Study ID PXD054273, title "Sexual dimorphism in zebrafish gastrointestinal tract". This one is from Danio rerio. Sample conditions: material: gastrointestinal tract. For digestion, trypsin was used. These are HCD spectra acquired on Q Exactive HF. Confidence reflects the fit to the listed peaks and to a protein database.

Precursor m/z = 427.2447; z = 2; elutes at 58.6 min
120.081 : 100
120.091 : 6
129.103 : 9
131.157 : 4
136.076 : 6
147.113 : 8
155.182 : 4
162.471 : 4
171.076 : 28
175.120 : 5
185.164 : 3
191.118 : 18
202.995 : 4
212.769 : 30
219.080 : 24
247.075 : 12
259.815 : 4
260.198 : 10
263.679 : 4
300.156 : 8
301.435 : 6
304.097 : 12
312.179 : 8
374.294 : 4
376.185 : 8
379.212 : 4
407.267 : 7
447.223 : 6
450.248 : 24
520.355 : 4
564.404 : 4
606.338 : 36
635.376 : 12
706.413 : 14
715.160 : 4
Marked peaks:
120.081 → imm F
129.103 → y1-H2O
147.113 → y1
191.118 → a2
260.198 → y2
300.156 → int. ADI
376.185 → int. DIF
407.267 → y3
447.223 → b4
520.355 → y4
635.376 → y5
706.413 → y6
Peptide call: FADIFLK
Estimated probability: 99%
Precursor mass error: +0.4 ppm
From protein: Sodium channel protein type 4 subunit alpha B (scn4ab, Q20JQ7)
Residues: 541-547
Order not fixed by the main ion series: none